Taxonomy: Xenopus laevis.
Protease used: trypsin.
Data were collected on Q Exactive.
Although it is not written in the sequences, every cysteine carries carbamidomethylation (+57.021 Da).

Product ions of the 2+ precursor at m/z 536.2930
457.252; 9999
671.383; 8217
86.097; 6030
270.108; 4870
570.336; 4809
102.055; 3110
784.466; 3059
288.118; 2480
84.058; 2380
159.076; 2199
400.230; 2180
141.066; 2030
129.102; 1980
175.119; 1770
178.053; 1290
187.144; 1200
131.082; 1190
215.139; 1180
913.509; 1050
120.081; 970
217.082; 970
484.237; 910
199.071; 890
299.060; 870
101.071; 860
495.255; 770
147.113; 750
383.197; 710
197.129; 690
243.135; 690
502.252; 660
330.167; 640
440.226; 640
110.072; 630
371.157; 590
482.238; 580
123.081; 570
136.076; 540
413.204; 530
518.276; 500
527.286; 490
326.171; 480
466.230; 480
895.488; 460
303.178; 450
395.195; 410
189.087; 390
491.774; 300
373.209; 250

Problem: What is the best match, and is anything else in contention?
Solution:
* ASELTLGPQR (secure, 99%)

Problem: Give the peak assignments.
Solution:
86.097  imm(L/I)
101.071  imm(Q)
102.055  imm(E)
131.082  a2
141.066  b2-H2O
159.076  b2
175.119  y1
187.144  int(LT-CO)
189.087  int(SE-CO)
197.129  int(LT-H2O)
199.071  int(SE-H2O)
215.139  int(LT)
217.082  int(SE)
243.135  int(EL)
270.108  b3-H2O
288.118  b3
303.178  y2
330.167  int(SEL)
400.230  y3
440.226  y4-NH3
457.252  y4
484.237  b5-H2O
491.774  y9-H2O^2
502.252  b5
527.286  p-H2O^2
570.336  y5
671.383  y6
784.466  y7
913.509  y8

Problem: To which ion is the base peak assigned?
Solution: Ion: y4. m/z: 457.252. Corresponds to the last 4 residues (GPQR), charge 1+.

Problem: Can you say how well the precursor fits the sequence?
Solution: The error is -0.5 ppm relative to the theoretical m/z of 536.2933.